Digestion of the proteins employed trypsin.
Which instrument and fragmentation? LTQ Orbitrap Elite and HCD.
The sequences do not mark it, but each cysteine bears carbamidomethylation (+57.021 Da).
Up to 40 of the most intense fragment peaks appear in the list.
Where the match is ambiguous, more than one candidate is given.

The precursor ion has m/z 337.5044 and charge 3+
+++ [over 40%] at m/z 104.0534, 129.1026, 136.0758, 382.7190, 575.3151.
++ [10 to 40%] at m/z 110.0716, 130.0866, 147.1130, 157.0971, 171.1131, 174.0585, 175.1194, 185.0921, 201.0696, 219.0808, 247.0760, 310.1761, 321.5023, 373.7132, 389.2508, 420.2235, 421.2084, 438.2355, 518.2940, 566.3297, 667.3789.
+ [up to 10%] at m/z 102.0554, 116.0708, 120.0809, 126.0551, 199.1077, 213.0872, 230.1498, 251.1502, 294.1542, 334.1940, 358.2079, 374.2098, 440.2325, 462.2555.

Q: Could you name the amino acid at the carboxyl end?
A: It is lysine (K).

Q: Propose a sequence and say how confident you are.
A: MDPTKQYK
Confidence: firm

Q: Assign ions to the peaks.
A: 104.0534 is Imm-M, 129.1026 is y1-H2O, 130.0866 is y1-NH3, 136.0758 is Imm-Y, 147.1130 is y1, 171.1131 is internal PT-CO, 185.0921 is internal DP-CO, 199.1077 is internal PT, 213.0872 is internal DP, 219.0808 is a2, 230.1498 is internal TK, 247.0760 is b2, 310.1761 is y2, 334.1940 is y5++, 358.2079 is internal TKQ, 373.7132 is y6-H2O++, 374.2098 is y6-NH3++, 382.7190 is y6++, 420.2235 is y3-H2O, 421.2084 is y3-NH3, 438.2355 is y3, 440.2325 is y7++, 566.3297 is y4, 667.3789 is y5

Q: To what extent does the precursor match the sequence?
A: Calc. m/z 337.5040, error +1.1 ppm.

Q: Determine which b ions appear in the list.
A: b2.

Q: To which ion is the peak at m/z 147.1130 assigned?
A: m/z 147.1130 is y1: the last residue (K), charge 1+.

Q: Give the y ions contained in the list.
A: y1, y2, y3, y4, y5, y6 and y7.